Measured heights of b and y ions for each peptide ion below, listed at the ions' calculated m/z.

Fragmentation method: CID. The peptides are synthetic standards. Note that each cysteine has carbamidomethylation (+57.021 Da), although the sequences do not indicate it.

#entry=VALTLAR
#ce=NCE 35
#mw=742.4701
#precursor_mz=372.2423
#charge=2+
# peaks
171.1128 38 "b2"
175.1190 1 "y1"
246.1561 7 "y2"
284.1969 13 "b3"
287.1896 15 "y5²⁺"
322.7081 1 "y6²⁺"
359.2401 12 "y3"
385.2445 5 "b4"
460.2878 37 "y4"
498.3286 4 "b5"
569.3657 1 "b6"
573.3719 100 "y5"
644.4090 11 "y6"

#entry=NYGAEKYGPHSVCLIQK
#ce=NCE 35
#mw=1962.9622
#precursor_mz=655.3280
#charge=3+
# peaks
251.1734 1 "y4²⁺"
275.1714 2 "y2"
278.1135 5 "b2"
331.1887 1 "y5²⁺"
332.1585 1 "b6²⁺"
335.1350 6 "b3"
388.2554 4 "y3"
406.1721 3 "b4"
424.2390 1 "y7²⁺"
442.2009 1 "b8²⁺"
492.7684 4 "y8²⁺"
501.3395 2 "y4"
535.2147 3 "b5"
541.2948 6 "y9²⁺"
559.2567 9 "b10²⁺"
569.8055 9 "y10²⁺"
602.7727 12 "b11²⁺"
651.3372 1 "y11²⁺"
661.3702 4 "y5"
663.3097 2 "b6"
715.3846 9 "y12²⁺"
732.3223 5 "b13²⁺"
760.4386 7 "y6"
779.9059 24 "y13²⁺"
788.8643 12 "b14²⁺"
826.3730 4 "b7"
843.9352 100 "y15²⁺"
845.4063 29 "b15²⁺"
847.4706 15 "y7"
883.3945 2 "b8"
980.4472 1 "b9"
984.5295 1 "y8"
1081.5823 2 "y9"
1138.6038 2 "y10"
1204.5382 1 "b11"
1301.6671 1 "y11"
1303.6066 1 "b12"
1429.7621 1 "y12"
1463.6372 1 "b13"

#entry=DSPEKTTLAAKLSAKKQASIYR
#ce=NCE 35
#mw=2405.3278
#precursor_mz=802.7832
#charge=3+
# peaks
226.1368 1 "y3²⁺"
269.6528 1 "y4²⁺"
279.1319 1 "b5²⁺"
300.1190 2 "b3"
338.1823 4 "y2"
369.2007 4 "y6²⁺"
380.1796 2 "b7²⁺"
429.1616 4 "b4"
433.2481 3 "y7²⁺"
436.7216 2 "b8²⁺"
451.2664 3 "y3"
472.2402 4 "b9²⁺"
497.2956 3 "y8²⁺"
538.2984 11 "y4"
557.2566 11 "b5"
576.3302 12 "y10²⁺"
609.3355 13 "y5"
628.3483 11 "b12²⁺"
632.8723 15 "y11²⁺"
658.3043 8 "b6"
671.8643 14 "b13²⁺"
707.3828 6 "b14²⁺"
732.4383 14 "y13²⁺"
737.3940 45 "y6"
759.3519 31 "b7"
767.9568 47 "y14²⁺"
771.4303 54 "b15²⁺"
824.4988 16 "y15²⁺"
835.4778 13 "b16²⁺"
865.4890 37 "y7"
872.4360 7 "b8"
875.0227 44 "y16²⁺"
899.5071 5 "b17²⁺"
925.5466 100 "y17²⁺"
935.0256 11 "b18²⁺"
943.4731 7 "b9"
978.5416 9 "b19²⁺"
989.5940 45 "y18²⁺"
993.5840 18 "y8"
1014.5102 7 "b10"
1035.0837 12 "b20²⁺"
1054.1154 20 "y19²⁺"
1064.6211 11 "y9"
1102.6417 21 "y20²⁺"
1116.6154 21 "b21²⁺"
1142.6052 5 "b11"
1146.1577 2 "y21²⁺"
1151.6531 16 "y10"
1255.6892 1 "b12"
1264.7372 6 "y11"
1342.7213 3 "b13"
1392.8322 1 "y12"
1413.7584 2 "b14"
1463.8693 1 "y13"
1541.8534 1 "b15"

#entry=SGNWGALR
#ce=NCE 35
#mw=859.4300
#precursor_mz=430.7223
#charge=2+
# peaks
145.0608 4 "b2"
175.1190 10 "y1"
259.1037 15 "b3"
288.2030 13 "y2"
301.6741 7 "y5²⁺"
359.2401 55 "y3"
387.2063 3 "y7²⁺"
416.2616 100 "y4"
445.1830 30 "b4"
502.2045 4 "b5"
573.2416 3 "b6"
602.3409 51 "y5"
686.3256 4 "b7"
716.3839 9 "y6"
773.4053 1 "y7"

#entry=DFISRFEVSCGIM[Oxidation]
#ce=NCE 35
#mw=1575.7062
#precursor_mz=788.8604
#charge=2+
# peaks
263.1026 2 "b2"
279.1373 3 "y2"
336.1588 6 "y3"
376.1867 2 "b3"
463.2187 1 "b4"
496.1894 19 "y4"
541.2693 1 "b9²⁺"
583.2214 80 "y5"
601.2706 3 "y10²⁺"
619.3198 9 "b5"
649.7953 5 "b11²⁺"
682.2899 24 "y6"
706.3373 18 "b12²⁺"
766.3882 10 "b6"
811.3325 4 "y7"
895.4308 28 "b7"
958.4009 6 "y8"
994.4993 100 "b8"
1081.5312 19 "b9"
1114.5020 2 "y9"
1201.5341 7 "y10"
1241.5619 15 "b10"
1298.5834 5 "b11"
1314.6180 1 "y11"
1411.6675 24 "b12"

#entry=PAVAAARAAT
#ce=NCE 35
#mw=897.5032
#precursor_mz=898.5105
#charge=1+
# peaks
268.1656 7 "b3"
339.2027 16 "b4"
410.2398 25 "b5"
418.2408 5 "y4"
481.2769 31 "b6"
489.2780 6 "y5"
560.3151 8 "y6"
631.3522 7 "y7"
637.3780 100 "b7"
708.4152 34 "b8"
730.4206 6 "y8"
779.4523 94 "b9"
801.4577 6 "y9"

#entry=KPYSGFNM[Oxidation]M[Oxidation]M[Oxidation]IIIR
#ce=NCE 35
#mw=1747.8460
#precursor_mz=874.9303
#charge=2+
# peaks
288.2030 18 "y2"
389.2183 34 "b3"
401.2871 37 "y3"
471.2129 24 "b8²⁺"
476.2504 21 "b4"
478.2423 6 "y7²⁺"
514.3712 26 "y4"
533.2719 33 "b5"
535.2638 19 "y8²⁺"
544.7306 28 "b9²⁺"
618.2483 20 "b10²⁺"
637.3087 19 "y10²⁺"
661.4066 25 "y5"
680.3402 46 "b6"
680.8247 46 "y11²⁺"
731.3324 46 "b12²⁺"
762.3564 74 "y12²⁺"
787.8744 37 "b13²⁺"
794.3832 100 "b7"
808.4420 25 "y6"
941.4186 34 "b8"
955.4774 36 "y7"
1069.5203 59 "y8"
1088.4540 17 "b9"
1216.5887 44 "y9"
1273.6101 27 "y10"
1348.5735 12 "b11"
1360.6422 56 "y11"
1461.6575 42 "b12"
1523.7056 12 "y12"
1574.7416 22 "b13"
1620.7583 22 "y13"

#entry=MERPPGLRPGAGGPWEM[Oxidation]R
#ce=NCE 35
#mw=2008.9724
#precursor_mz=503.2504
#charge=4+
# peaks
175.1190 3 "y1"
209.0994 1 "b3²⁺"
226.1021 1 "y3²⁺"
261.0904 2 "b2"
306.1521 1 "b5²⁺"
313.1727 1 "b8³⁺"
319.1418 1 "y4²⁺"
322.1544 5 "y2"
334.6629 1 "b6²⁺"
345.5237 1 "b9³⁺"
364.5308 1 "b10³⁺"
367.6682 26 "y5²⁺"
388.2098 1 "b11³⁺"
391.2049 1 "b7²⁺"
396.1789 4 "y6²⁺"
407.2170 2 "b12³⁺"
410.5330 1 "y11³⁺"
417.1915 2 "b3"
424.6896 4 "y7²⁺"
426.2242 8 "b13³⁺"
448.2277 1 "y12³⁺"
451.1969 14 "y3"
458.5751 3 "b14³⁺"
460.2082 4 "y8²⁺"
467.2348 2 "y13³⁺"
469.2555 3 "b8²⁺"
488.7189 9 "y9²⁺"
517.7819 1 "b9²⁺"
520.6015 4 "b15³⁺"
531.9366 1 "y15³⁺"
537.2453 1 "y10²⁺"
546.2925 5 "b10²⁺"
563.6157 2 "b16³⁺"
581.8111 2 "b11²⁺"
583.9704 11 "y16³⁺"
610.3218 8 "b12²⁺"
611.2970 2 "b5"
615.2958 1 "y11²⁺"
626.9846 47 "y17³⁺"
637.2762 12 "y4"
638.8326 100 "b13²⁺"
668.3185 1 "b6"
671.8379 1 "y12²⁺"
687.3589 3 "b14²⁺"
700.3486 1 "y13²⁺"
734.3290 2 "y5"
748.8750 1 "y14²⁺"
780.3986 6 "b15²⁺"
781.4025 1 "b7"
791.3505 1 "y6"
844.9199 1 "b16²⁺"
848.3719 1 "y7"
875.4519 1 "y16²⁺"
918.4376 1 "b17²⁺"
919.4091 1 "y8"
937.5037 1 "b8"
1073.4833 1 "y10"

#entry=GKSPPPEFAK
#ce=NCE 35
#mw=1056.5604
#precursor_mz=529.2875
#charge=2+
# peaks
186.1237 35 "b2"
218.1499 1 "y2"
234.1343 1 "b5²⁺"
273.1557 18 "b3"
296.1605 1 "y5²⁺"
344.6869 2 "y6²⁺"
347.1819 1 "b7²⁺"
365.2183 3 "y3"
370.2085 2 "b4"
393.2133 11 "y7²⁺"
420.7162 1 "b8²⁺"
436.7292 10 "y8²⁺"
456.2347 1 "b9²⁺"
467.2613 1 "b5"
494.2609 1 "y4"
500.7767 1 "y9²⁺"
564.3140 1 "b6"
591.3137 2 "y5"
688.3665 13 "y6"
693.3566 3 "b7"
785.4192 100 "y7"
840.4250 1 "b8"
872.4512 96 "y8"
911.4622 4 "b9"

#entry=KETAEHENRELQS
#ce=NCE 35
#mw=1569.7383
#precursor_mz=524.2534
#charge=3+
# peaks
234.1084 23 "y2"
258.1448 10 "b2"
347.1925 9 "y3"
348.6692 18 "b6²⁺"
430.2296 6 "b4"
506.7440 100 "y8²⁺"
559.2722 5 "b5"
606.7838 9 "y10²⁺"
632.3362 5 "y5"
657.3077 32 "y11²⁺"
669.3259 52 "b11²⁺"
696.3311 10 "b6"
721.8290 82 "y12²⁺"
733.3552 36 "b12²⁺"
875.4218 17 "y7"

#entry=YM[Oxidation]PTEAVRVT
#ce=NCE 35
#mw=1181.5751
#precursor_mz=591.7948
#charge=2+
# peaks
219.1339 2 "y2"
273.1739 1 "y5²⁺"
311.1060 29 "b2"
375.2350 5 "y3"
388.2191 1 "y7²⁺"
408.1588 1 "b3"
436.7455 6 "y8²⁺"
474.3035 2 "y4"
482.7315 1 "b8²⁺"
509.2065 1 "b4"
510.2632 1 "y9²⁺"
532.2657 12 "b9²⁺"
545.3406 3 "y5"
638.2490 1 "b5"
674.3832 3 "y6"
709.2861 1 "b6"
775.4308 1 "y7"
808.3546 3 "b7"
872.4836 100 "y8"
964.4557 1 "b8"
1019.5190 1 "y9"
1063.5240 1 "b9"

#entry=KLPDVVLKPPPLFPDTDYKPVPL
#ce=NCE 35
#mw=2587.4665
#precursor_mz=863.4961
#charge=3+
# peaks
242.1863 1 "b2"
328.2231 1 "y3"
339.2391 1 "b3"
383.2471 2 "b7²⁺"
425.2758 4 "y4"
447.2946 1 "b8²⁺"
454.2660 3 "b4"
466.7580 1 "y8²⁺"
495.8210 1 "b9²⁺"
524.2715 9 "y9²⁺"
544.3474 1 "b10²⁺"
553.3344 7 "b5"
553.3708 7 "y5"
572.7979 20 "y10²⁺"
592.8737 1 "b11²⁺"
646.3321 10 "y11²⁺"
649.4158 2 "b12²⁺"
652.4028 10 "b6"
702.8741 1 "y12²⁺"
716.4341 25 "y6"
722.9500 25 "b13²⁺"
751.4005 1 "y13²⁺"
765.4869 12 "b7"
799.9269 4 "y14²⁺"
828.9898 8 "b15²⁺"
831.4611 4 "y7"
848.4532 42 "y15²⁺"
879.5137 1 "b16²⁺"
893.5818 22 "b8"
912.5007 11 "y16²⁺"
932.5088 7 "y8"
937.0271 32 "b17²⁺"
969.0428 9 "y17²⁺"
990.6346 1 "b9"
1018.5588 23 "b18²⁺"
1018.5770 23 "y18²⁺"
1047.5356 2 "y9"
1068.1112 15 "y19²⁺"
1082.6063 17 "b19²⁺"
1087.6874 1 "b10"
1125.6246 4 "y20²⁺"
1131.1327 1 "b20²⁺"
1144.5885 30 "y10"
1174.1510 100 "y21²⁺"
1180.6669 40 "b21²⁺"
1184.7401 1 "b11"
1230.6931 9 "y22²⁺"
1291.6569 5 "y11"
1297.8242 3 "b12"
1404.7410 1 "y12"
1444.8926 5 "b13"
1501.7937 1 "y13"
1598.8464 1 "y14"
1656.9723 1 "b15"
1695.8993 6 "y15"
1758.0200 1 "b16"
1823.9941 1 "y16"
1937.0782 1 "y17"

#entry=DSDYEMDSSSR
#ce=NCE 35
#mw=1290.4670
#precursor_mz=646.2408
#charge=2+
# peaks
203.0663 1 "b2"
262.1510 6 "y2"
276.1246 1 "y5²⁺"
318.0932 17 "b3"
349.1830 8 "y3"
406.1662 1 "y7²⁺"
436.2150 19 "y4"
481.1565 21 "b4"
487.6978 4 "y8²⁺"
545.2113 12 "y9²⁺"
551.2420 33 "y5"
610.1991 31 "b5"
682.2825 54 "y6"
741.2396 16 "b6"
811.3251 100 "y7"
856.2665 10 "b7"
943.2986 7 "b8"
974.3884 27 "y8"
1030.3306 4 "b9"
1089.4153 10 "y9"
1117.3627 1 "b10"

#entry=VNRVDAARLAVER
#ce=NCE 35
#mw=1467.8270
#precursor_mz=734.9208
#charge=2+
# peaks
214.1186 1 "b2"
304.1616 1 "y2"
328.1797 1 "b6²⁺"
370.2197 1 "b3"
372.2298 1 "y6²⁺"
403.2299 1 "y3"
443.2669 1 "y8²⁺"
469.2881 1 "b4"
474.2671 1 "y4"
498.2909 1 "b9²⁺"
533.8094 1 "b10²⁺"
550.3146 1 "y10²⁺"
583.3436 1 "b11²⁺"
584.3151 14 "b5"
587.3511 5 "y5"
628.3651 4 "y11²⁺"
647.8649 19 "b12²⁺"
655.3522 1 "b6"
685.3866 1 "y12²⁺"
726.3893 100 "b7"
814.4894 1 "y7"
882.4904 1 "b8"
885.5265 10 "y8"
995.5745 1 "b9"
1000.5534 1 "y9"
1066.6116 1 "b10"
1099.6218 1 "y10"
1165.6801 1 "b11"
1294.7227 15 "b12"